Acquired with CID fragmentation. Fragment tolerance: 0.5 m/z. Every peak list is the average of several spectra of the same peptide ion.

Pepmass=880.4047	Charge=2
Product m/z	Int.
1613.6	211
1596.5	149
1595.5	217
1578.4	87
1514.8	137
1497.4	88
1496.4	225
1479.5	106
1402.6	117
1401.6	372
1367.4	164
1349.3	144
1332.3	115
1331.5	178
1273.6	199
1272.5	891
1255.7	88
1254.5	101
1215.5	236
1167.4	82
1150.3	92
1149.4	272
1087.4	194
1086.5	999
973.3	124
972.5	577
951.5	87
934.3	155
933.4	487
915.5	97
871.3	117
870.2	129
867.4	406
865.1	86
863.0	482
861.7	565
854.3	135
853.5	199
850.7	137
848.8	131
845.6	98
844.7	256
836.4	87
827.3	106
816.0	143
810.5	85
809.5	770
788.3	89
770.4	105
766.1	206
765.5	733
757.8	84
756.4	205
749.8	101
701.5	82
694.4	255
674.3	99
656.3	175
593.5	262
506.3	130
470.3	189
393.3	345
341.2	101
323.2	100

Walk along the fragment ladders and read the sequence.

The neutral mass of the precursor (m/z 880.4047, 2+) is 1758.795 Da.

y series, read from the C-terminus, beginning at water plus a proton (19.018):
y? 393.3: +374.3 = a gap of unknown composition
y? 506.3: +113.0 = L/I
y? 593.5: +87.2 = S
y? 694.4: +100.9 = T
y? 809.5: +115.1 = D
y? 972.5: +163.0 = Y
y? 1086.5: +114.0 = N
y? 1215.5: +129.0 = E
y? 1272.5: +57.0 = G
y? 1401.6: +129.1 = E
From the end of the y ladder to the whole peptide (MH+): 358.2 = a gap of unknown composition

The b series goes from the N-terminus, and its starting value is a proton (1.007):
b? 674.3: +673.3 = a gap of unknown composition
b? 788.3: +114.0 = N
b? 951.5: +163.2 = Y
b? 1167.4: +215.9 = a mass that would fit C + L/I, or D + T, or E + S
b? 1254.5: +87.1 = S
b? 1367.4: +112.9 = L/I
b? 1514.8: +147.4 = F
b? 1613.6: +98.8 = V
Mass difference, last b ion to MH+ minus H2O: 128.2 = K/Q

The steps fix <gap 358.2>EGENYDTSLFV(K/Q), where a mass stands for residues that they leave open. L = Leu or Ile.

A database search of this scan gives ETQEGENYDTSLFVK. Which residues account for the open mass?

The gap of 358.2 is ETQ, calculated 358.149.
Total: 1758.795 Da calculated, 1758.795 Da from the precursor.

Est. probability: 99%
Fragment assignments: 341.2 [b3-H2O+], 393.3 [y3+], 470.3 [b4-H2O+], 506.3 [y4+], 593.5 [y5+], 656.3 [b6-H2O+], 674.3 [b6+], 694.4 [y6+], 701.5 [y12++], 765.5 [y13++], 770.4 [b7-H2O+], 788.3 [b7+], 809.5 [y7+], 810.5 [y7+ 13C], 816.0 [y14++], 933.4 [b8-H2O+], 951.5 [b8+], 972.5 [y8+], 1086.5 [y9+], 1087.4 [y9+ 13C], 1149.4 [b10-H2O+], 1150.3 [b10-H2O+ 13C], 1167.4 [b10+], 1215.5 [y10+], 1254.5 [b11+], 1255.7 [b11+ 13C], 1272.5 [y11+], 1273.6 [y11+ 13C], 1367.4 [b12+], 1401.6 [y12+], 1402.6 [y12+ 13C], 1514.8 [b13+], 1613.6 [b14+]